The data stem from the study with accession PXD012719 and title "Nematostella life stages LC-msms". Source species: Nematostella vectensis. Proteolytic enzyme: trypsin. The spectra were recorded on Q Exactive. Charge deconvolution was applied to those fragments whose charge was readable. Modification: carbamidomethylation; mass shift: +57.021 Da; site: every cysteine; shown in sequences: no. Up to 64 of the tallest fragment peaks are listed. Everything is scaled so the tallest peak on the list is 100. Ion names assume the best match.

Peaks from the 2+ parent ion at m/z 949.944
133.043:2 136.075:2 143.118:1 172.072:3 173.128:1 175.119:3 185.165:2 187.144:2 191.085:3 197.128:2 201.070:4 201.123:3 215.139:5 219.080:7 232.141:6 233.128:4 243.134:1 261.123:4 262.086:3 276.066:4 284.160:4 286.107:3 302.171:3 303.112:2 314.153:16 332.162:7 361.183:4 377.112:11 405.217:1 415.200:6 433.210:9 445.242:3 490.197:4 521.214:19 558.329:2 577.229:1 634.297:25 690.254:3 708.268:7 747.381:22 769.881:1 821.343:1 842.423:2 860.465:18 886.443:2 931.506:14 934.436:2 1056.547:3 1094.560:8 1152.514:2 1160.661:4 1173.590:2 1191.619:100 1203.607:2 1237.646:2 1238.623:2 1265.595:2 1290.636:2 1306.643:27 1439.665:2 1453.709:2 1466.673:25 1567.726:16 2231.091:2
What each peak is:
1191.619 → y(10)
1306.643 → y(11)
1466.673 → y(12)
634.297 → y(5)
747.381 → y(6)
521.214 → y(4)
860.465 → y(7)
1567.726 → y(13)
314.153 → b(3)-H2O
931.506 → y(8)
377.112 → int TCD
433.210 → b(4)
1094.560 → y(9)
332.162 → b(3)
219.080 → b(2)
708.268 → b(6)
232.141 → y(2)
415.200 → b(4)-H2O
215.139 → int LT
490.197 → int LTCD
201.070 → b(2)-H2O
276.066 → int CD
261.123 → int PY
233.128 → int PY-CO
284.160 → int SLT-H2O
361.183 → y(3)
302.171 → int SLT
690.254 → b(6)-H2O
262.086 → int TC
175.119 → y(1)
191.085 → a(2)
445.242 → int PYAL
201.123 → int SL
187.144 → int LT-CO
558.329 → int PYALI
136.075 → immonium Y
197.128 → int LT-H2O
1265.595 → b(11)
133.043 → immonium C(cam)
1152.514 → b(10)
405.217 → a(4)
173.128 → int SL-CO
Shortlist:
1. MSLTCDPYALIICEGR - 0.99
Chemical formula: C80H131N21O26S3
Calculated monoisotopic mass: 1897.8736 Da
Bonds covered: 14 of 15
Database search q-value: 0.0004
Source protein: Calpain-6 (NEMVEDRAFT_v1g191580, A7SN59)
Residues: 536-551
Taxon: Nematostella vectensis
Order taken from the database: M1-S2